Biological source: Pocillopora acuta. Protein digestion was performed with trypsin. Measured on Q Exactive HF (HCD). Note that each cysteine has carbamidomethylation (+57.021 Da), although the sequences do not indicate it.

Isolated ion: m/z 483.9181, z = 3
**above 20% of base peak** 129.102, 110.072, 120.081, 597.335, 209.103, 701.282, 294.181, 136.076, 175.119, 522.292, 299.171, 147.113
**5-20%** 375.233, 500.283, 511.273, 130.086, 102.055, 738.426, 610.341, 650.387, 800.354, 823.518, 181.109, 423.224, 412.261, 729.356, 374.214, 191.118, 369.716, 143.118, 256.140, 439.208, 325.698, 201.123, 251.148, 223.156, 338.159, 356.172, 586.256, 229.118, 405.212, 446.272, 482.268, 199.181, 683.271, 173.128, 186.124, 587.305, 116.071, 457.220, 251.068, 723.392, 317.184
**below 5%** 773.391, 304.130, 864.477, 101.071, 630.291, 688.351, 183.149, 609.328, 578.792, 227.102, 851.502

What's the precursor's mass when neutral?
It is 1448.732 Da, since (m/z − 1.00728) × 3 gives that value.

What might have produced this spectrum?
1. HAFTEDVKVEFK	99%

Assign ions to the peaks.
y1 (147.11), y2 (294.18), y3 (423.22), y4 (522.29), y5 (650.39), y5²⁺ (325.70), y6²⁺ (375.23), y7 (864.48), b2 (209.10), b3 (356.17), b4 (457.22), b5 (586.26), b6 (701.28), b7 (800.35), b10²⁺ (578.79), y1-H2O (129.10), y1-NH3 (130.09), y3-H2O (405.21), y5-NH3²⁺ (317.18), b3-H2O (338.16), b4-H2O (439.21), b6-H2O (683.27), a2 (181.11), int. VE-CO (201.12), int. VE (229.12), imm(E) (102.06), imm(H) (110.07), imm(F) (120.08)

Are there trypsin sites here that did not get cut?
Yes, 1; the enzyme did not cut after K8.

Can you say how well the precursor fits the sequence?
From the calculated m/z, 483.9173, an error of +1.7 ppm follows.

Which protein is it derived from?
Dehydrogenase/reductase SDR family member 7 (pdam_00014432, A0A3M6U6M9, Pocillopora damicornis), residues 271 to 282 (shared; other genes: 1).